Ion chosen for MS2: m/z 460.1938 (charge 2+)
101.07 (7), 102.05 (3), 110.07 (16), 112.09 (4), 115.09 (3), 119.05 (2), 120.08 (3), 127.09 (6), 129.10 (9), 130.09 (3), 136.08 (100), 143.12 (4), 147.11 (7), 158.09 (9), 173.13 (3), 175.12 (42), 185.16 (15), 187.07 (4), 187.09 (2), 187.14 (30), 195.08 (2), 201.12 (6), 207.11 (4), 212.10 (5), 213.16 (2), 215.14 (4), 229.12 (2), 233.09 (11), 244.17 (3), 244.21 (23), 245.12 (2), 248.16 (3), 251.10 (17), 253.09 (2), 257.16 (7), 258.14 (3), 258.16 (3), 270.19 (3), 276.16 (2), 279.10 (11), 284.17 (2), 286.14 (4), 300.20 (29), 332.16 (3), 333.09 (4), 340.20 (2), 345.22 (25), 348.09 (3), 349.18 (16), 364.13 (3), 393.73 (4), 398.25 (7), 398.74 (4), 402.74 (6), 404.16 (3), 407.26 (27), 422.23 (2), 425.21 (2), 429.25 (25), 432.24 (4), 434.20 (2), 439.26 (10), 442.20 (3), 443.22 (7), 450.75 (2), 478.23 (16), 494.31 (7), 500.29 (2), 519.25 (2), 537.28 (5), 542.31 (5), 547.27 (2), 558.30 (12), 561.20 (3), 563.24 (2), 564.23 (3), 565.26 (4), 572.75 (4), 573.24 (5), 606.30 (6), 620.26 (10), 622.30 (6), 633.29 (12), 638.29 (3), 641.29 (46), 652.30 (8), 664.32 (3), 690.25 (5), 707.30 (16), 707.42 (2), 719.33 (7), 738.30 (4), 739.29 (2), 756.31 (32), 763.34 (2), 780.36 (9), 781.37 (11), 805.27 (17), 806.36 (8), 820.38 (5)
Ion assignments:
y1	175.12
y3	349.18
y4	478.23
y5	641.29
y6	756.31
b2	279.10
y1-NH3	158.09
y2-NH3	245.12
y3-NH3	332.16
y6-H2O	738.30
y6-NH3	739.29
a2	251.10
immonium E	102.05
immonium R-NH3	112.09
immonium Y	136.08
Potential peptides: {"YDYESSR": 0.99}
Formula: C39H54N10O16; Calculated monoisotopic mass: 918.3719 Da; Error: +1.2 ppm; Intensity explained: 35%; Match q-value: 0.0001

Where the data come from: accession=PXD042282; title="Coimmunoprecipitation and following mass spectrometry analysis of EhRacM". The sample was obtained from Entamoeba histolytica HM-1:IMSS. Recorded for this sample: strain: HM-1:IMSS; material: trophozoites; genotype: empty vector (pEhEx-HA mock); treatment: DSP crosslinking; medium: BIS medium; extract: anti-HA co-immunoprecipitation eluate. Cleaved with trypsin. Spectra from Orbitrap Fusion Lumos.